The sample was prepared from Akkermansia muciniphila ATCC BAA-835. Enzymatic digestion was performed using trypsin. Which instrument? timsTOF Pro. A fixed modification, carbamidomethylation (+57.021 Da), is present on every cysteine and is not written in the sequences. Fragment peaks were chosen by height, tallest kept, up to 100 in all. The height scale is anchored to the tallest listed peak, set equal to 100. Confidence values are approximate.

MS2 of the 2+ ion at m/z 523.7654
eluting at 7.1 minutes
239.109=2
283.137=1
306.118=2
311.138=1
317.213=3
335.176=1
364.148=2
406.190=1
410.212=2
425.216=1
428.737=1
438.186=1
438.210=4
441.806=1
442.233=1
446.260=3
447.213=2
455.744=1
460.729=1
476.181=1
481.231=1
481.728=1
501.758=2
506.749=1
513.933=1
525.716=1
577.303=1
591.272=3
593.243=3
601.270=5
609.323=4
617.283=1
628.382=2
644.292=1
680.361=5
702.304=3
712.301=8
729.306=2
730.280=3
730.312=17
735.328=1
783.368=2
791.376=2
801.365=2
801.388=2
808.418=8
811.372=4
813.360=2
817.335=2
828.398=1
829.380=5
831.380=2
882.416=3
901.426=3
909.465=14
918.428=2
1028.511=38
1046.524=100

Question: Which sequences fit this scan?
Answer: HTQAYEVAK
Confidence: very strong
Also possible: n/a

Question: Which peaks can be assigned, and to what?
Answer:
  239.109 b2
  317.213 y3
  364.148 int. AYE
  406.190 b7-H2O++
  410.212 a4
  438.210 b4
  446.260 y4
  601.270 b5
  609.323 y5
  680.361 y6
  712.301 b6-H2O
  730.312 b6
  801.388 a7
  808.418 y7
  811.372 b7-H2O
  829.380 b7
  882.416 b8-H2O
  909.465 y8
  1046.524 precursor

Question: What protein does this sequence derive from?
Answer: Glutamate decarboxylase (Amuc_0372, B2UN99), residues 341 to 349.

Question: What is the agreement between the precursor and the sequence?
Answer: The mass error is -2.9 ppm, as the calculated m/z is 523.7669.

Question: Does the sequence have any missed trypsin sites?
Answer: Zero.